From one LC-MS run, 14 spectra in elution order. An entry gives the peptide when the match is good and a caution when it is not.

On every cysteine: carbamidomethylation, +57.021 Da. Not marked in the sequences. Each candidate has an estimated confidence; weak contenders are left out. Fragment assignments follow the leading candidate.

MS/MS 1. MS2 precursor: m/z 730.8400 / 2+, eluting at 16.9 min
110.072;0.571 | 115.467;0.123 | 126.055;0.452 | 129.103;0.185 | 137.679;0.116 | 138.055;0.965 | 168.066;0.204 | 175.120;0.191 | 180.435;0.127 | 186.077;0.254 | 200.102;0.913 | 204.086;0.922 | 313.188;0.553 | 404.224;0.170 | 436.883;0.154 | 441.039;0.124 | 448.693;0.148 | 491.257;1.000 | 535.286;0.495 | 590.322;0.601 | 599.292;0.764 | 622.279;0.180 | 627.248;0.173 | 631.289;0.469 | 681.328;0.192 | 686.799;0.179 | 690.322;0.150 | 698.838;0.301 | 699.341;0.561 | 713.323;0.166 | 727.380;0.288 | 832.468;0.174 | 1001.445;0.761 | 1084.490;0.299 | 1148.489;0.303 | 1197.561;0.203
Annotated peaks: y1 +R at 175.120; y4 +AGT at 404.224; y5 +S at 491.257; y6 +V at 590.322; y7 +H at 727.380; y9 +NC at 1001.445; y10 +M(ox) at 1148.489; y11^2 +L at 631.289; b2 +AQ at 200.102; b3 +L at 313.188; y10-64 at 1084.490; y11-64^2 at 599.292; y11-18^2 at 622.279; y12-17^2 at 686.799; parent-64^2 at 698.838; imm. H at 110.072
Interpretation: AQLM(ox)NCHVSAGTR
Match probability: 99%
Other contenders: none found
Mods: oxidation on M4; Theoretical neutral mass: 1459.6660 Da; Species: Homo sapiens

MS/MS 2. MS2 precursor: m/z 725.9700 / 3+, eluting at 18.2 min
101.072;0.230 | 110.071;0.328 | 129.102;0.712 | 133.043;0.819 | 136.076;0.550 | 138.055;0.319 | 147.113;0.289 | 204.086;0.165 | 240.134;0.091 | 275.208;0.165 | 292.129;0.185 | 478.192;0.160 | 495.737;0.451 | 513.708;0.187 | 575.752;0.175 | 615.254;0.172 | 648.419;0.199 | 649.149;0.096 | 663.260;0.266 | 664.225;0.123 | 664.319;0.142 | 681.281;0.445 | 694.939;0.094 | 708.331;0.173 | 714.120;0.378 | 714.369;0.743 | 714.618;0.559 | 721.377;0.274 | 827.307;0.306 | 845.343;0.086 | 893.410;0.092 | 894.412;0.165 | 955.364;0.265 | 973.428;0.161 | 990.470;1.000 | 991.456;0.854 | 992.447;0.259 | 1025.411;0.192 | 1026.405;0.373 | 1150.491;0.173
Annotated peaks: y1 +K at 147.113; y2 +K at 275.208; y5 +DCN at 664.319; y7 +TQ at 893.410; y8 +P at 990.470; y8^2 at 495.737; y9 +C at 1150.491; y9^2 at 575.752; b6 at 827.307; b7 +Q at 955.364; b7^2 at 478.192; b8 +A at 1026.405; b8^2 at 513.708; y1-18 at 129.102; y8-17 at 973.428; b2-18 at 240.134; imm. Q at 101.072; imm. C(cam) at 133.043; imm. Y at 136.076
Interpretation: KEN(deam)CMYQACPTQDCNKK
Match probability: 60%
Other contenders: KENCMYQ(deam)ACPTQDCNKK, probability 35%
Species: Homo sapiens

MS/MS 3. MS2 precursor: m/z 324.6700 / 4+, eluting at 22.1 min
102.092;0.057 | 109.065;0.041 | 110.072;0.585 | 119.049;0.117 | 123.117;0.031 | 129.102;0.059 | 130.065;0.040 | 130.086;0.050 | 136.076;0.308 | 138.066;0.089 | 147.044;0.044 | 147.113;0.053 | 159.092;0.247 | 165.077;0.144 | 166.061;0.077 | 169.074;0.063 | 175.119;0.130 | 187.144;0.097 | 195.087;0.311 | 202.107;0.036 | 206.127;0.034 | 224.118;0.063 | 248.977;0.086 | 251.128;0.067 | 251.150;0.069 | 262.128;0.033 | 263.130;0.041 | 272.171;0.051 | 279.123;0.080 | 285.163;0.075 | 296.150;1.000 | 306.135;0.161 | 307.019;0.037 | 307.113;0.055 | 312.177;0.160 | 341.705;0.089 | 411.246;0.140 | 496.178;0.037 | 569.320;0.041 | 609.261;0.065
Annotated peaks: y1 +R at 175.119; y2 +H at 312.177; y3 +V at 411.246; y3^2 at 206.127; internal-HDN(deam)Q at 496.178; imm. H at 110.072; imm. Y at 136.076
Interpretation: YLHDN(deam)QIVHR
Match probability: 45%
Other contenders: YLHDNQ(deam)IVHR, probability 30%; YLHDNQIVHR at M+1, probability 10%
Species: Homo sapiens

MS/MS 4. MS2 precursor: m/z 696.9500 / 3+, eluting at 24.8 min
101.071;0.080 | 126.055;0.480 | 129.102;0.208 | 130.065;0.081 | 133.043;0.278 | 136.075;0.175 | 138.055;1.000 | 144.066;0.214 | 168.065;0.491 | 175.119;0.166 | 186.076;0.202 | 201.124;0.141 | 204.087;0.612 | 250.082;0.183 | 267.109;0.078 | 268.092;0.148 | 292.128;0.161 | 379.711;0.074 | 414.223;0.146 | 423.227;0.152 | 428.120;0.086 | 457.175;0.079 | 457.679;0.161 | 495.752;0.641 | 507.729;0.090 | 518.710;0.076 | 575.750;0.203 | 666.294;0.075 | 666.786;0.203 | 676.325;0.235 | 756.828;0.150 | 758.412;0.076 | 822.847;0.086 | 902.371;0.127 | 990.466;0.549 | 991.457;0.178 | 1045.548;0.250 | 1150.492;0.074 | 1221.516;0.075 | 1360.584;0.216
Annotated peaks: y8 at 990.466; y9 +C at 1150.492; y9^2 at 575.750; y10 +A at 1221.516; y12^2 +YQ at 756.828; y14^2 +CM at 902.371; y1-18 at 129.102; y11-18^2 at 666.294; y11-17^2 at 666.786; b2-18 at 268.092; b3-18 at 428.120; a1 at 144.066; imm. Q at 101.071; imm. C(cam) at 133.043; imm. Y at 136.075
Interpretation: (ac)-ENCMYQACPTQDCNKK
Match probability: 90%
Other contenders: none found
Mods: acetylation on the N-terminus; Theoretical neutral mass: 2087.8169 Da; Species: Homo sapiens

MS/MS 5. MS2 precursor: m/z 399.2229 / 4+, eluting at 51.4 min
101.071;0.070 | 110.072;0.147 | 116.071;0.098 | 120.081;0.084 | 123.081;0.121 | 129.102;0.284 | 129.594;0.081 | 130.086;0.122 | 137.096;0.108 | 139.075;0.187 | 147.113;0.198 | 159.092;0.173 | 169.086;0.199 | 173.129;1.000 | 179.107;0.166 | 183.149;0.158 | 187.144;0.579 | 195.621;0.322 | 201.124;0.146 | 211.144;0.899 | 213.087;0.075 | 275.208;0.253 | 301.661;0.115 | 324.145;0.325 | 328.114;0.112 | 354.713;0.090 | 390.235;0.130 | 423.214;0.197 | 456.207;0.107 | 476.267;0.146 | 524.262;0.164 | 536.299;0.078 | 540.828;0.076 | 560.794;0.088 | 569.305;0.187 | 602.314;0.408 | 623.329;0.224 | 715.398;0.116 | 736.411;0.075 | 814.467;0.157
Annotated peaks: y1 +K at 147.113; y2 +K at 275.208; y3 +D at 390.235; y3^2 at 195.621; y5 +PD at 602.314; y5^2 at 301.661; y6 +L at 715.398; y7 +V at 814.467; y8^2 +H at 476.267; y9^2 +W at 569.305; y1-18 at 129.102; y1-17 at 130.086; y2-17^2 at 129.594; y9-17^2 at 560.794; b9-18^2 at 536.299; a1 at 116.071; internal-PDD at 328.114; internal-WHV at 423.214; internal-PDDK at 456.207; internal-SIWH at 524.262; imm. H at 110.072; imm. W at 159.092
Interpretation: (ac)-TISIWHVLPDDKK
Match probability: 99%
Other contenders: none found
Mods: acetylation on the N-terminus; Theoretical neutral mass: 1592.8562 Da; Species: Homo sapiens

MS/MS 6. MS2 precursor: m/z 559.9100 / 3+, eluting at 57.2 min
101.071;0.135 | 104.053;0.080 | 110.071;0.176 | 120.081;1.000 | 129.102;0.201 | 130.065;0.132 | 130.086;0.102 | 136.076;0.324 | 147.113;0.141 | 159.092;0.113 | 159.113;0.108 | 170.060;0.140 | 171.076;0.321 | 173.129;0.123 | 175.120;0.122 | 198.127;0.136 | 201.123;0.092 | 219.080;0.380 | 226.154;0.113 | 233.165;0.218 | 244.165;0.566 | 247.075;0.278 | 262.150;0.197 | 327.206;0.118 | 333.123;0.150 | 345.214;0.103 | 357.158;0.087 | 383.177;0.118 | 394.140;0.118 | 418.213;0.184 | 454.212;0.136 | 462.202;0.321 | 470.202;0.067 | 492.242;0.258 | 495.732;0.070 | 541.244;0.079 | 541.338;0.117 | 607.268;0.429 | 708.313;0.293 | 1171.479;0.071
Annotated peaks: y1 +R at 175.120; y2 +S at 262.150; y4 +TE at 492.242; y5 +D at 607.268; y6 +T at 708.313; y10 at 1171.479; b2 +DM at 247.075; b3 +F at 394.140; a2 at 219.080; imm. M at 104.053; imm. F at 120.081
Interpretation: DMFLDSNFTDTESR
Match probability: 99%
Other contenders: none found
Mods: none; Theoretical neutral mass: 1676.6988 Da; Species: Homo sapiens

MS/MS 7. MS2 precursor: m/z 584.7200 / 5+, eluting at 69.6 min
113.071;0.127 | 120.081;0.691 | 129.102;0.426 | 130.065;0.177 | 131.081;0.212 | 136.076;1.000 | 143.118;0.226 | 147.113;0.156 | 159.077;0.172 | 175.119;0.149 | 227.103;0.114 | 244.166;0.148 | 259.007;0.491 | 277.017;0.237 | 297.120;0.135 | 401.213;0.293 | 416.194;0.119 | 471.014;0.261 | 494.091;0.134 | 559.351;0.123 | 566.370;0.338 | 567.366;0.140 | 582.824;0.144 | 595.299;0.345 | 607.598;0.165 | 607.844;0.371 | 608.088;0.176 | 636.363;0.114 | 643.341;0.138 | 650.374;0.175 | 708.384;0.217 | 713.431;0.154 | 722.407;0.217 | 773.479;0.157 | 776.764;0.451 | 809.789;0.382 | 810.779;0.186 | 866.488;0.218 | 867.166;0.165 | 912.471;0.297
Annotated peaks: y1 +R at 175.119; y3 +PE at 401.213; y5 +EI at 643.341; b2 +GT at 159.077; a2 at 131.081; imm. Y at 136.076
Interpretation: GTYGIVYAGRDLSN(deam)QVRIAIKEIPER
Match probability: 35%
Other contenders: GTYGIVYAGRDLSNQ(deam)VRIAIKEIPER, probability 25%; something unlisted, probability 40%

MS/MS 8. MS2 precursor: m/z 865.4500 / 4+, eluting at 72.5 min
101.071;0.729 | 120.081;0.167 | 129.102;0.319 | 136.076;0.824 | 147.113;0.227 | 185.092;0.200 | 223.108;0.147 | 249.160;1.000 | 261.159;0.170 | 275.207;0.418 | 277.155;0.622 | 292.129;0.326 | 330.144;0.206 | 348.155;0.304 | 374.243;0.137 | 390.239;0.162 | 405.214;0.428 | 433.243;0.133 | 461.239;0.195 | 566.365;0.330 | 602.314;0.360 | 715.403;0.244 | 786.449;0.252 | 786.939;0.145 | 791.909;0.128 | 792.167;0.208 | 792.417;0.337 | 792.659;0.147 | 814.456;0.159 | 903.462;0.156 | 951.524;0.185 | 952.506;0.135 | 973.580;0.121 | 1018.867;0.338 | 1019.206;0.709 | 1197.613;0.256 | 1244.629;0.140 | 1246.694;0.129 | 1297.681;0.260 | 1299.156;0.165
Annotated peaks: y1 +K at 147.113; y2 +K at 275.207; y3 +D at 390.239; y5 +PD at 602.314; y6 +L at 715.403; y7 +V at 814.456; y8 +H at 951.524; y20^2 at 1197.613; y22^2 +SI at 1297.681; y26^3 at 1018.867; b2 +IY at 277.155; b3 +Q at 405.214; y1-18 at 129.102; a2 at 249.160; internal-PS at 185.092; internal-YQ at 292.129; internal-PSY-18 at 330.144; internal-PSY at 348.155; internal-PSYL at 461.239; imm. Q at 101.071; imm. Y at 136.076; y26^3 13C at 1019.206
Interpretation: IYQPSYLSINNEVEEKTISIWHVLPDDKK
Match probability: 90%
Other contenders: none found
Mods: none; Theoretical neutral mass: 3457.7769 Da; Species: Homo sapiens

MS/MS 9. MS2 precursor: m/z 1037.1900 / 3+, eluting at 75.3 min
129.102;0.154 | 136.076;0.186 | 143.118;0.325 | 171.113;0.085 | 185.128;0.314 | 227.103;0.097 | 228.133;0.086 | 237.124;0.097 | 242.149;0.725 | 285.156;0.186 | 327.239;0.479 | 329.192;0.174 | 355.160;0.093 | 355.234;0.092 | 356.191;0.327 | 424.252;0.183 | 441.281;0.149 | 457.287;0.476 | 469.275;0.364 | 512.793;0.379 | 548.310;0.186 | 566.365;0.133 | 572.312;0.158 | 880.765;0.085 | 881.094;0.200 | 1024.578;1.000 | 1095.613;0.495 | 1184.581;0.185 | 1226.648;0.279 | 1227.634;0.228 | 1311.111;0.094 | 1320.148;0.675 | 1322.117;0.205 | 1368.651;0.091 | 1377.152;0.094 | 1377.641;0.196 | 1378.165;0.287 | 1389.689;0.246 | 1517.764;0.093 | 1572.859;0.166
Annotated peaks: y3 +GPR at 329.192; y4 +K at 457.287; y5 +D at 572.312; y9 at 1024.578; y9^2 at 512.793; y10 +A at 1095.613; y10^2 at 548.310; y24^2 at 1378.165; b2 +LA at 185.128; b3 +G at 242.149; b4 +I at 355.234; b5 +N at 469.275; a4 at 327.239; a5 at 441.281; internal-GI-28 at 143.118; internal-GI at 171.113; internal-PE at 227.103; internal-IN at 228.133; internal-GIN at 285.156; internal-AGIN at 356.191; imm. Y at 136.076
Interpretation: LAGINPCTETFTGTLQYM(ox)APEIIDKGPR
Match probability: 85%
Other contenders: LAGINP(ox)CTETFTGTLQYMAPEIIDKGPR, probability 5%
Mods: oxidation on M18; Theoretical neutral mass: 3108.5260 Da; Species: Homo sapiens

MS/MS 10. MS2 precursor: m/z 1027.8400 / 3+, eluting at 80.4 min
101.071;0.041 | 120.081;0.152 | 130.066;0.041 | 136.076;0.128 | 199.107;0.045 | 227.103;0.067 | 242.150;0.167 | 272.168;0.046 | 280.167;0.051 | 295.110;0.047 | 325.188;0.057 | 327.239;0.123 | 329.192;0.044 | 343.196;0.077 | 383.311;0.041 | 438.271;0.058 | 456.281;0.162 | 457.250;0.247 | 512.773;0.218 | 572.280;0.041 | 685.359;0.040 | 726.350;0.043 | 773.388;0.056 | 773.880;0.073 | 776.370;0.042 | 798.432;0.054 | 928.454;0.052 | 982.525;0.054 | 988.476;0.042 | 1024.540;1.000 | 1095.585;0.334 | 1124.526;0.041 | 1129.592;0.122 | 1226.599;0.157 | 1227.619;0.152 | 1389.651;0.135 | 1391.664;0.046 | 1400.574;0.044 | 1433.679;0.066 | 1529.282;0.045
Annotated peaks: y2 +PR at 272.168; y3 +G at 329.192; y4 +Q at 457.250; y5 +D at 572.280; y6 +I at 685.359; y7 +I at 798.432; y9 +PE at 1024.540; y9^2 at 512.773; y10 +A at 1095.585; y11 +M at 1226.599; b3 +LAG at 242.150; b5 +IT at 456.281; b5-18 at 438.271; internal-TP at 199.107; internal-PE at 227.103; internal-YM at 295.110; internal-TLQ-18 at 325.188; internal-TLQ at 343.196; imm. Q at 101.071; imm. F at 120.081; imm. Y at 136.076
Interpretation: LAGITPCTETFTGTLQYMAPEIIDQGPR at M+1
Match probability: 70%
Other contenders: LAGITPCTETFTGTLQ(deam)YMAPEIIDQGPR, probability 20%
Species: Homo sapiens

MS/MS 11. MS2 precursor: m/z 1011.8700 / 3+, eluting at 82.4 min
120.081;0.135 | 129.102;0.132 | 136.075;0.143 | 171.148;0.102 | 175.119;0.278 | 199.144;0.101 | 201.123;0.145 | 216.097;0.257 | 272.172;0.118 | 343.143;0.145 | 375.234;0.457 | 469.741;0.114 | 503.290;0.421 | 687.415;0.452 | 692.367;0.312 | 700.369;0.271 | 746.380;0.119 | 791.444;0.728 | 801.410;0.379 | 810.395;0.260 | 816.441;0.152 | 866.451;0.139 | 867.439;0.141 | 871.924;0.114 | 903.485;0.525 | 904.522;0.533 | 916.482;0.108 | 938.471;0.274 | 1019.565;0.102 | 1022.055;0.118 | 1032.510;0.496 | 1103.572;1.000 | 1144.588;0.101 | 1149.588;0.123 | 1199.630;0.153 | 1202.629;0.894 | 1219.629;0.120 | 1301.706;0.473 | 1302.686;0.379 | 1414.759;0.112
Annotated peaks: y1 +R at 175.119; y3 +SL at 375.234; y4 +Q at 503.290; y6 +AL at 687.415; y8 +SE at 903.485; y10 +AE at 1103.572; y11 +V at 1202.629; y12 +V at 1301.706; b6 at 692.367; b7 +V at 791.444; b8 +I at 904.522; b9 +N(deam) at 1019.565; b11 +EA at 1219.629; b14^2 +SQG at 746.380; b15^2 +Q at 810.395; b17^2 +LV at 916.482; b15-18^2 at 801.410; internal-VV-28 at 171.148; internal-VV at 199.144; internal-TV at 201.123; internal-SQ at 216.097; imm. Y at 136.075
Interpretation: RTTVAYVIN(deam)EASQGQLVVAESEALQSLR
Match probability: 98%
Other contenders: none found
Mods: deamidation on N9; Theoretical neutral mass: 3032.5778 Da; Species: Homo sapiens

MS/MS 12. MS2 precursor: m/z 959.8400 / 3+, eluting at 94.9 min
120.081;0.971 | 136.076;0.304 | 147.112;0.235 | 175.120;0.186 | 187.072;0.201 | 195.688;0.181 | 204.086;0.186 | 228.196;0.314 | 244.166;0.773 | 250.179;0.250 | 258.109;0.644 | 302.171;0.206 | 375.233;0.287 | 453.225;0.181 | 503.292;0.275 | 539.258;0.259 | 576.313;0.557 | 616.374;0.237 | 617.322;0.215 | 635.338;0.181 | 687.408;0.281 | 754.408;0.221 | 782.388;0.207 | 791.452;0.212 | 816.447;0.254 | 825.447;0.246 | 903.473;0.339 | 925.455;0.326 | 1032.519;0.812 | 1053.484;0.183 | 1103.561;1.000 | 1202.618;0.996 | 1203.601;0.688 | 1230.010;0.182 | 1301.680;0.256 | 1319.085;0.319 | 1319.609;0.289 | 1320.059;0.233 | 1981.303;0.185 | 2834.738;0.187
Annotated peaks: y1 +R at 175.120; y3 +SL at 375.233; y4 +Q at 503.292; y5 +L at 616.374; y6 +A at 687.408; y7 +E at 816.447; y8 +S at 903.473; y9 +E at 1032.519; y10 +A at 1103.561; y11 +V at 1202.618; y12 +V at 1301.680; b3 +TTV at 302.171; b6 +AYV at 635.338; b6-18 at 617.322; imm. Y at 136.076
Interpretation: TTVAYVINEASQGQLVVAESEALQSLR at M+1
Match probability: 80%
Other contenders: something unlisted, probability 20%

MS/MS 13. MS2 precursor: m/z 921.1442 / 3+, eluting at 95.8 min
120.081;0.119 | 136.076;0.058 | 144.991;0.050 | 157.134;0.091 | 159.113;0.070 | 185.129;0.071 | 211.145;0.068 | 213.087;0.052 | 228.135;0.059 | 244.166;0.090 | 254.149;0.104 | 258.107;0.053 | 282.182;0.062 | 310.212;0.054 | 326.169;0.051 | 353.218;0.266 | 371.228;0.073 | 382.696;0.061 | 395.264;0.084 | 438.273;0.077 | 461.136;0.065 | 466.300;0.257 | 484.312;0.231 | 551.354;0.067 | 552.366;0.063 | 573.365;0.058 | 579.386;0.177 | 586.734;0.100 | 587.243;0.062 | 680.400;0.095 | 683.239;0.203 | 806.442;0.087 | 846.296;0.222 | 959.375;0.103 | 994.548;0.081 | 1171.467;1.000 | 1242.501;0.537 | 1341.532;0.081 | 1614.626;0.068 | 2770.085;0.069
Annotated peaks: y5 at 683.239; y6 +Y at 846.296; y9 +PDL at 1171.467; y10 +A at 1242.501; b2 +AL at 185.129; b4 +SV at 371.228; b5 +L at 484.312; b3-18 at 254.149; b4-18 at 353.218; b5-18 at 466.300; b6-18 at 579.386; a2 at 157.134; a3 at 244.166; internal-LP at 211.145; internal-PD at 213.087; internal-VQ at 228.135; internal-PLV at 310.212; internal-PDL at 326.169; internal-PLVQ at 438.273; internal-PLVQL at 551.354; internal-PLVQLE at 680.400; imm. Y at 136.076
Interpretation: ALSVLLPLVQLEGSVAPDLYCMCGR
Match probability: 90%
Other contenders: none found
Mods: only the fixed ones; Theoretical neutral mass: 2760.4013 Da; Species: Homo sapiens

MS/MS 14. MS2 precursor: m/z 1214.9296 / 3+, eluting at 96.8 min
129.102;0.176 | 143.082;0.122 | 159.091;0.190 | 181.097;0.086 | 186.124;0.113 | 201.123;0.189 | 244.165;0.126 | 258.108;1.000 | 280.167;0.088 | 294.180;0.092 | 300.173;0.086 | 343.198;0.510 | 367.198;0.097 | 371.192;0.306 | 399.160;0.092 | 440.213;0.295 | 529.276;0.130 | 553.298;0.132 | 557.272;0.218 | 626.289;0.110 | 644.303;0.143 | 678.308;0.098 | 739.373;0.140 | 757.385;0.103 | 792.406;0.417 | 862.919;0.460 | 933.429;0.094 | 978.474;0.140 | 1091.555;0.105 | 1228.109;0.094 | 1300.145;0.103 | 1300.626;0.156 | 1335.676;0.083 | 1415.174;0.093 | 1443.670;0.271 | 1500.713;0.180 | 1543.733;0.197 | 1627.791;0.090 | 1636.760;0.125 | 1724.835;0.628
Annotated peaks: y2 +FK at 294.180; y7 at 792.406; y9 +GE at 978.474; y10 +L at 1091.555; y14 at 1627.791; y15 +P at 1724.835; y15^2 at 862.919; y22^2 at 1228.109; y25^2 +CTI at 1415.174; b2 +AA at 143.082; b3 +D at 258.108; b4 +I at 371.192; b5 +W at 557.272; b6 +S at 644.303; b7 +L at 757.385; y1-18 at 129.102; b6-18 at 626.289; b7-18 at 739.373; a4 at 343.198; a5 at 529.276; internal-GK at 186.124; internal-SL at 201.123; internal-IW at 300.173; imm. W at 159.091
Interpretation: AADIWSLGCTIIEMATGKPPFYELGEPQAAMFK
Match probability: 90%
Other contenders: none found
Mods: only the fixed ones; Theoretical neutral mass: 3641.7608 Da; Species: Homo sapiens

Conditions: In terms of species, the sample is from Homo sapiens. The study examines how the apoptosis signal-regulating kinase (ASK1, ASK2, ASK3) signalosome assembles and what its stoichiometry is in human cells under stress from the lipid electrophile 4-hydroxynonenal (HNE). Tagged and endogenous ASK proteins were immunoprecipitated from cells treated with HNE or ethanol vehicle, with control pull-downs and ASK1 siRNA knockdown, then analysed by targeted mass spectrometry with calibration curves. Complexes were also separated by size exclusion chromatography. Cleavage enzyme: trypsin. Fragmented by HCD.